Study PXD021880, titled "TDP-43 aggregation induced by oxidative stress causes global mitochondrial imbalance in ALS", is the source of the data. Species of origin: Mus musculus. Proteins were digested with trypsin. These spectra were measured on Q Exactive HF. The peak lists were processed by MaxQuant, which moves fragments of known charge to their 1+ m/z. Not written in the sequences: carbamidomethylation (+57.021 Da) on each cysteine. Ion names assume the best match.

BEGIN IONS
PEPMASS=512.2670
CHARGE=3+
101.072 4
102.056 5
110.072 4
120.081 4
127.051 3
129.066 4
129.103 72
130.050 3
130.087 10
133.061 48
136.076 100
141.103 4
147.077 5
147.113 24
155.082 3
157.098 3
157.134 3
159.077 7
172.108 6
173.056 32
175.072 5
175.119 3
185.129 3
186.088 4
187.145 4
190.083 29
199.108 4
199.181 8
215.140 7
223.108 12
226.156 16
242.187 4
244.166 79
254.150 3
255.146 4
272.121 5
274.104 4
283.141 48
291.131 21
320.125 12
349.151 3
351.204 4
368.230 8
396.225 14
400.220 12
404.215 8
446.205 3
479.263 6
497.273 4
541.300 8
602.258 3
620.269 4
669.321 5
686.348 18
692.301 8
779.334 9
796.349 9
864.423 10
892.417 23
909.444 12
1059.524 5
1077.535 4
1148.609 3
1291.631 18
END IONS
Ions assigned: 101.072 -> Imm-Q, 102.056 -> Imm-E, 129.103 -> y1-H2O+, 130.087 -> y1-NH3+, 136.076 -> Imm-Y, 147.113 -> y1+, 226.156 -> y2-H2O+, 244.166 -> y2+, 400.220 -> int KGVD, 497.273 -> y5-H2O+, 692.301 -> b5+, 779.334 -> b6+, 864.423 -> a7+, 892.417 -> b7+, 1059.524 -> b9-H2O+, 1077.535 -> b9+, 1291.631 -> b11+
Hits:
* [Formyl]-SQRYESLKGVDPK | possible, 60%
* S[Formyl]QRYESLKGVDPK | unlikely, 20%